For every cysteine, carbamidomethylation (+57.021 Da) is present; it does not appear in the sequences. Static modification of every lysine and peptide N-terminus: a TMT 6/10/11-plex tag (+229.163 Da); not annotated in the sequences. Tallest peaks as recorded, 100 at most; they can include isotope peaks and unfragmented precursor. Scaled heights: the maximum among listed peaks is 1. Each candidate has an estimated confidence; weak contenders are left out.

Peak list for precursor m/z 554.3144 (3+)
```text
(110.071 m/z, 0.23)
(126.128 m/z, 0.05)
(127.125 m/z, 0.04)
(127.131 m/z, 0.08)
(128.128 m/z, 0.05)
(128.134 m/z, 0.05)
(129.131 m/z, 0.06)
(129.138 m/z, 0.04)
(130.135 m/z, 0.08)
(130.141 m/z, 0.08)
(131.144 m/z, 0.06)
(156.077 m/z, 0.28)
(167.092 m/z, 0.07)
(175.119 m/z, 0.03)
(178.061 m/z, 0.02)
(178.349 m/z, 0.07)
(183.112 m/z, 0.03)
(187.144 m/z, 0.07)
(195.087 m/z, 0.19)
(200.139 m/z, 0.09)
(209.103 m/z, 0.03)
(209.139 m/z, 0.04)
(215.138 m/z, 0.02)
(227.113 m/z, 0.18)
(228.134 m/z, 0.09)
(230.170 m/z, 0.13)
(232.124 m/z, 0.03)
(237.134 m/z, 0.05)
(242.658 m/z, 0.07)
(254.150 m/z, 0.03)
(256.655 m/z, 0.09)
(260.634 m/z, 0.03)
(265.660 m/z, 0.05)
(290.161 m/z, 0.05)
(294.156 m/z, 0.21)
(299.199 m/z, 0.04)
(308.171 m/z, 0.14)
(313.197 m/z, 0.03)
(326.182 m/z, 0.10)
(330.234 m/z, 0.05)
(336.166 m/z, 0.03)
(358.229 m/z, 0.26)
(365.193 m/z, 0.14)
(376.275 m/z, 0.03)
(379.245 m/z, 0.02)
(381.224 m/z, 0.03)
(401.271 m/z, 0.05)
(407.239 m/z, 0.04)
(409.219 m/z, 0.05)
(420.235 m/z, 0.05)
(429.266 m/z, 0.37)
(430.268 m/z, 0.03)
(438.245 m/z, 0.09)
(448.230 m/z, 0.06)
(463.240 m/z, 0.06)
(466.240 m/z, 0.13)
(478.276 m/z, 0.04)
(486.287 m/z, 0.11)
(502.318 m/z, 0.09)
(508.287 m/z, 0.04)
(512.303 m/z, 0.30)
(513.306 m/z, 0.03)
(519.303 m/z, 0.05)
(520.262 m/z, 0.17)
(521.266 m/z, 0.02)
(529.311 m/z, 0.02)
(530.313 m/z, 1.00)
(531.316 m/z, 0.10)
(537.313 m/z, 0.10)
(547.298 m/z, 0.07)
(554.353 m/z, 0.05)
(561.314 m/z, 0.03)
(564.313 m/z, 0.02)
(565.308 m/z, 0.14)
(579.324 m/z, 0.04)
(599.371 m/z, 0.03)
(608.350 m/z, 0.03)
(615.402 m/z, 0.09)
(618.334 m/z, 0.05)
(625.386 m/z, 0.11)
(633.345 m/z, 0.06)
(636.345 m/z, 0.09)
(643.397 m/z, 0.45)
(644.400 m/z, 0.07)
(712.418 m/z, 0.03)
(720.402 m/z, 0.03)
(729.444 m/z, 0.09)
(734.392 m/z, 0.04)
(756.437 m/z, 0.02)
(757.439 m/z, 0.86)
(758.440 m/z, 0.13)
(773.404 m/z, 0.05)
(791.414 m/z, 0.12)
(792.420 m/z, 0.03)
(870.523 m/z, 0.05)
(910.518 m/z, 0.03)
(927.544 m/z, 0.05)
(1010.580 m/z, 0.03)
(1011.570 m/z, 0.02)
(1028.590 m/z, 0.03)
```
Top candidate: QATINIGTIGHVAH
Conf.: 99%
Modified residues: only the fixed ones | Error: -2.7 ppm | Bonds covered: 13 of 13 | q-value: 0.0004 | Order not fixed by the main ion series: none
Peak annotations:
mz,ion
156.077,y1
227.113,y2
326.182,y3
463.240,y4
232.124,y4++
520.262,y5
260.634,y5++
633.345,y6
734.392,y7
791.414,y8
358.229,b1
429.266,b2
530.313,b3
643.397,b4
757.439,b5
870.523,b6
927.544,b7
1028.590,b8
209.103,y2-H2O
308.171,y3-H2O
773.404,y8-H2O
512.303,b3-H2O
625.386,b4-H2O
910.518,b7-NH3
1010.580,b8-H2O
1011.570,b8-NH3
330.234,a1
401.271,a2
502.318,a3
615.402,a4
729.444,a5
167.092,internal GH-CO
187.144,internal TI-CO
195.087,internal GH
200.139,internal IN-CO
209.139,internal HV-CO
215.138,internal TI
228.134,internal IN
237.134,internal HV
294.156,internal GHV
365.193,internal GHVA
407.239,internal IGHV
409.219,internal TIGH
110.071,imm(H)
230.170,intact tag
126.128,reporter
127.125,reporter
127.131,reporter
128.128,reporter
128.134,reporter
129.131,reporter
129.138,reporter
130.135,reporter
130.141,reporter
131.144,reporter
430.268,b2 13C
513.306,b3-H2O 13C
521.266,y5 13C
531.316,b3 13C
644.400,b4 13C
758.440,b5 13C
792.420,y8 13C

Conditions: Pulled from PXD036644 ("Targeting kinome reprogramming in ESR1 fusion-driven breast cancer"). The study's record names Homo sapiens and Mus musculus. Sample details: material: patient-derived xenograft tumor; clinical group: ER-positive breast cancer; fraction: 04. Protein digestion was performed with trypsin. MS instrument: LTQ Orbitrap | fragmentation: HCD.